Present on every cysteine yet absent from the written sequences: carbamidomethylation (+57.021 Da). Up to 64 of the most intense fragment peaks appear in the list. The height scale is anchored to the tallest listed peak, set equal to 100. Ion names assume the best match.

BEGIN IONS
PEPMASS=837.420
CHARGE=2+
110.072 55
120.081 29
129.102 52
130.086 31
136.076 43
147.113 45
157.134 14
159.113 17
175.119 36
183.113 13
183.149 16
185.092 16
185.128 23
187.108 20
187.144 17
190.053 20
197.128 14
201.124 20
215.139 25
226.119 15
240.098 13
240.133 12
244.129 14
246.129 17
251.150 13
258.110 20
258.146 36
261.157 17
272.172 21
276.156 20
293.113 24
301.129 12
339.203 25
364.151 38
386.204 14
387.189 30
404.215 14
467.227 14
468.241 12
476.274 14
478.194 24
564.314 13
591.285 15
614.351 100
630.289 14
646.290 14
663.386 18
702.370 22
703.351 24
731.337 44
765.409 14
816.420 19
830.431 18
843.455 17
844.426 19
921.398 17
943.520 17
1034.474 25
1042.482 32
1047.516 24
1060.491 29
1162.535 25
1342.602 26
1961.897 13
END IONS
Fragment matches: 147.113 y1+ +K, 276.156 y2+ +E, 404.215 y3+ +Q, 614.351 y5+ +PL, 830.431 y7+ +TD, 943.520 y8+ +I, 215.139 b2+ +LT, 731.337 b6+, 844.426 b7+ +I, 1060.491 b9+ +TD, 129.102 y1-H2O+, 130.086 y1-NH3+, 258.146 y2-H2O+, 386.204 y3-H2O+, 387.189 y3-NH3+, 197.128 b2-H2O+, 1042.482 b9-H2O+, 187.144 a2+, 240.098 internal QE-H2O, 251.150 internal HI, 258.110 internal QE, 301.129 internal YH, 339.203 internal PLQ, 467.227 internal HITD, 110.072 immonium H, 136.076 immonium Y
Call: LTTDYHITDPLQEK - high
Formula: C74H116N18O26 | Share of listed intensity explained: 51% | Neutral mass: 1672.825 Da | Order not fixed by the main ion series: L1-T2, T3-H6, T8-D9, P10-L11

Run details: The study's record names Spodoptera frugiperda and Trichoplusia ni. The sample: strain: Sf21; material: cells; extract: tryptic peptides, high pH reversed-phase prefractionated; method: MaxQuant Andromeda peak list, HCD FTMS. The proteins were cleaved with trypsin. The peak lists were processed by MaxQuant, which moves fragments of known charge to their 1+ m/z.